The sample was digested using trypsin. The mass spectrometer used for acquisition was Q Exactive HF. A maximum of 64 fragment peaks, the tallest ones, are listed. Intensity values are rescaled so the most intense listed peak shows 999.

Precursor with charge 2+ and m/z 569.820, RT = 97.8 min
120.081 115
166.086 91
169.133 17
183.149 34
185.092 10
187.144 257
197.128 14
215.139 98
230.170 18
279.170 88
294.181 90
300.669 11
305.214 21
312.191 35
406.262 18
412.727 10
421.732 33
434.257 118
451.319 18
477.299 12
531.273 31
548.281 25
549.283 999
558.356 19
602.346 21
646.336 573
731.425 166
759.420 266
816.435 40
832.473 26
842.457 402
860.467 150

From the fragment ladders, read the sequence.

The precursor appears at m/z 569.820 with charge 2+; its neutral mass is 1137.625 Da.

b fragments, read from the N-terminus, starting with one proton (1.007):
b1 434.257: +433.250 = E with the terminal +304.21
b2 549.283: +115.026 = D
b3 646.336: +97.053 = P
b4 759.420: +113.084 = L/I
b5 860.467: +101.047 = T
Beyond the last b ion, up to the whole peptide (MH+, less water): 260.16 = a gap consistent with F + L/I

Combined: (tmtpro)-EDPLT[260.16]. These steps give only the mass of each gap. I and L are not distinguished.

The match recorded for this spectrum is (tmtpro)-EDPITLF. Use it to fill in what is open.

LF accounts for the 260.16 gap (calc. 260.152).
Calculated mass 1137.624 Da; observed 1137.625 Da.

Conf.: 99%
Explained peaks: 549.283 = b2 | 646.336 = b3 | 842.457 = b5-18 | 759.420 = b4 | 187.144 = int(IT-28) | 731.425 = a4 | 860.467 = b5 | 434.257 = b1 | 120.081 = imm F | 215.139 = int(IT) | 166.086 = y1 | 294.181 = int(PIT-18) | 279.170 = y2 | 312.191 = int(PIT) | 531.273 = b2-18 | 832.473 = a5 | 305.214 = cleaved tag | 406.262 = a1 | 197.128 = int(IT-18)